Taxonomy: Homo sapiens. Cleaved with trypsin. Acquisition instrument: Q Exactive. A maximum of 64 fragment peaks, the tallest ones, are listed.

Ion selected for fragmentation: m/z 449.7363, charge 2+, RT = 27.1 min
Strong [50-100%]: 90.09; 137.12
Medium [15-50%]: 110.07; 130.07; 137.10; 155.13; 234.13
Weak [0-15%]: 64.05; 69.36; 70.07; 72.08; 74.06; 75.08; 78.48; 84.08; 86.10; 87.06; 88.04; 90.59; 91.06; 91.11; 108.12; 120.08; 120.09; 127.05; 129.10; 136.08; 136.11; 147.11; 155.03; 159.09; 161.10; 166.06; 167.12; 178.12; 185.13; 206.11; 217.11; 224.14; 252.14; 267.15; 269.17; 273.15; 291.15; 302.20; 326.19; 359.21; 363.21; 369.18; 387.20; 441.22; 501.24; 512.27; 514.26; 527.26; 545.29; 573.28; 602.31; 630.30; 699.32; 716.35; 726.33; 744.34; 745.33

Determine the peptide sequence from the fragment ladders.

The precursor has m/z 449.7363 and charge 2+, which gives a neutral mass of 897.458 Da.

y series from the C-terminal end, starting value H2O + H+ (19.018):
y1 155.13: +136.11 = K(+8.01)
y2 269.17: +114.04 = N
y3 326.19: +57.02 = G
y4 512.27: +186.08 = W
Subtracting the last y ion from MH+: 386.20 = a gap of unknown composition

Reading from the N-terminal end, the b series starts at a proton (1.007):
b 224.14: +223.13 = a gap of unknown composition
b 387.20: +163.06 = Y
b 573.28: +186.08 = W
b 630.30: +57.02 = G
b 744.34: +114.04 = N
Final b -> MH+ less water: 136.11 = K(+8.01)

Partial sequence: [223.13]YWGNK(+8).

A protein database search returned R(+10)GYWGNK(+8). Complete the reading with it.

- R(+10)G: calculated 223.131, observed 223.13
Total: 897.458 Da calculated, 897.458 Da from the precursor.

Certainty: 0.99
Interpreted peaks: y1-H2O at 137.12 | y1 at 155.13 | b5 at 630.30 | a4 at 545.29 | immonium N at 87.06 | a3 at 359.21 | a5 at 602.31 | immonium W at 159.09 | b3 at 387.20 | parent-NH3²⁺ at 441.22 | b4 at 573.28 | immonium Y at 136.08 | a6 at 716.35 | b6 at 744.34 | y2 at 269.17 | y2-NH3 at 252.14 | b6-H2O at 726.33 | y4 at 512.27 | b2 at 224.14 | y3 at 326.19